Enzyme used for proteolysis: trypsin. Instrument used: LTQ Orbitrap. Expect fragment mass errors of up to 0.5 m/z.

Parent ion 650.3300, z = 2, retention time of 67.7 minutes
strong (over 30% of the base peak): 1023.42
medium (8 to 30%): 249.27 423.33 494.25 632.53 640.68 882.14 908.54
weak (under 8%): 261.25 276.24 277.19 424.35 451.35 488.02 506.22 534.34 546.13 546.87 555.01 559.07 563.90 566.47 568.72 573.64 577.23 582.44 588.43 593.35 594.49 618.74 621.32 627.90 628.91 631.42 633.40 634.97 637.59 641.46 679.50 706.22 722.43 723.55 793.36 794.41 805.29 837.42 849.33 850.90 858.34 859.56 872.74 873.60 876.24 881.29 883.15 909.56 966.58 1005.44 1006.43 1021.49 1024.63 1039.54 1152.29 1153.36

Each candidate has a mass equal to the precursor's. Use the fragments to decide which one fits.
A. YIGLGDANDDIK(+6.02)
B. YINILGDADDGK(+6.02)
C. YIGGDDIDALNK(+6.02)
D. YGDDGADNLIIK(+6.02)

Final answer: C, YIGGDDIDALNK(+6.02).

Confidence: firm
Peak assignments: 249.27 = a2 or y2-H2O | 277.19 = b2 | 451.35 = y4 | 506.22 = b5 | 566.47 = y5 | 593.35 = a6 | 621.32 = b6 | 679.50 = y6 | 794.41 = y7 | 849.33 = b8 | 966.58 = y9 | 1023.42 = y10